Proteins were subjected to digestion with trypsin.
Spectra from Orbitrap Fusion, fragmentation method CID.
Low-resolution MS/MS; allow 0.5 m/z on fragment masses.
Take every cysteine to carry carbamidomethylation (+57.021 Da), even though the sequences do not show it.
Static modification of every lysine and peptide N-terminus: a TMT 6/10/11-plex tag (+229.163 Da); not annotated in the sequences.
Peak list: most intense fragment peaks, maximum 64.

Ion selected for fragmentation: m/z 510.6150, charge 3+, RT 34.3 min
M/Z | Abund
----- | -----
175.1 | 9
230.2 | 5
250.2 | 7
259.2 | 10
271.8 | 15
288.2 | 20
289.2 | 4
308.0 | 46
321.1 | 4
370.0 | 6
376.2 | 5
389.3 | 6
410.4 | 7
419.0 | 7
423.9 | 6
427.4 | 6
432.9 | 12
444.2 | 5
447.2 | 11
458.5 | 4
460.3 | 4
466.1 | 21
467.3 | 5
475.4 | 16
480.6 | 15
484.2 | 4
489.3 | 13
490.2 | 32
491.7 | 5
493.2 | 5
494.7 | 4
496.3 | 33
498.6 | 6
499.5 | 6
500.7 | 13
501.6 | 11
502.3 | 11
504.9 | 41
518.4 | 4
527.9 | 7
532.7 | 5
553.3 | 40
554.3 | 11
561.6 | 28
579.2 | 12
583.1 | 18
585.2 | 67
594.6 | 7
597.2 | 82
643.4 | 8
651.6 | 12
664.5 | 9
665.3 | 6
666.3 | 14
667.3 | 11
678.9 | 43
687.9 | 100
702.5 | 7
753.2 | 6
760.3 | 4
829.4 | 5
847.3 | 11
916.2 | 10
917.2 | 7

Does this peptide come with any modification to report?
Negative.

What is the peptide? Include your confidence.
IRDYSLSGAYR
Match probability: 0.99

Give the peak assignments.
175.1 -> y1, 250.2 -> b2^2, 308.0 -> b3^2, 321.1 -> y2-NH3, 389.3 -> b4^2, 432.9 -> b5^2, 466.1 -> y4, 467.3 -> y4 iso1, 489.3 -> b6^2, 499.5 -> b2, 504.9 -> parent-H2O^3, 532.7 -> b7^2, 553.3 -> y5, 554.3 -> y5 iso1, 561.6 -> b8^2, 597.2 -> b9^2, 666.3 -> y6, 753.2 -> y7, 760.3 -> b4-NH3, 916.2 -> y8, 917.2 -> y8 iso1